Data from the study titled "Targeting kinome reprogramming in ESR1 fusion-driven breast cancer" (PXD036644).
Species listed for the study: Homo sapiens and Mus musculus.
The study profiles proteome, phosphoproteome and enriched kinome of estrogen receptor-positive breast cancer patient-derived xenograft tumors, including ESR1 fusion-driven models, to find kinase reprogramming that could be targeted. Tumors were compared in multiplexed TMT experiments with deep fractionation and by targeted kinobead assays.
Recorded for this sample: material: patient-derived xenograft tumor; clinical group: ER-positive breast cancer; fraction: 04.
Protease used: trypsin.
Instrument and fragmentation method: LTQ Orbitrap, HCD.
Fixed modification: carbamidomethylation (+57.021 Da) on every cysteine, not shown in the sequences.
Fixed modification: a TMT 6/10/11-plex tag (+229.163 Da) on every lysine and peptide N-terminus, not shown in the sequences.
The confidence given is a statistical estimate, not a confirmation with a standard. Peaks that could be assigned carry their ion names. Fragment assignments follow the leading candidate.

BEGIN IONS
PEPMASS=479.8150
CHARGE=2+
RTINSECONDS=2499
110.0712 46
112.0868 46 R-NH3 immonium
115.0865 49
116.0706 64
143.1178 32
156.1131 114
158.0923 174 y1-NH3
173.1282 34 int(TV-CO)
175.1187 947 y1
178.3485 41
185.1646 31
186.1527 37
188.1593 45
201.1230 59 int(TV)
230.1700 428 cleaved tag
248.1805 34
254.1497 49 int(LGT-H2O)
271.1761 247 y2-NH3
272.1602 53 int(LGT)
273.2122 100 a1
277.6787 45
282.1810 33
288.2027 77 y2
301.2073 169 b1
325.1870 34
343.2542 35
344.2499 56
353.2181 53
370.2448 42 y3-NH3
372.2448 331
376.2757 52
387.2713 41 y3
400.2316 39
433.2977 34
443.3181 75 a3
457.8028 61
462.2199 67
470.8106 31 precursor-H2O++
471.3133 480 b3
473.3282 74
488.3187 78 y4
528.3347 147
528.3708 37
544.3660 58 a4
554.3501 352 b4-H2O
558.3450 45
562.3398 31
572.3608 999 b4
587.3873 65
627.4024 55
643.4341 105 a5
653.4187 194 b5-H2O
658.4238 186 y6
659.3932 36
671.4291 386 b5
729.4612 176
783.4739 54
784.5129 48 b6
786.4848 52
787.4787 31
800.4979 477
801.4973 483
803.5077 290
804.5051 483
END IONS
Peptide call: ALGTVLR, 0.40; alternatively AASIVLR, 0.10; alternatively AASLVIR, 0.10; alternatively another sequence or form, 0.40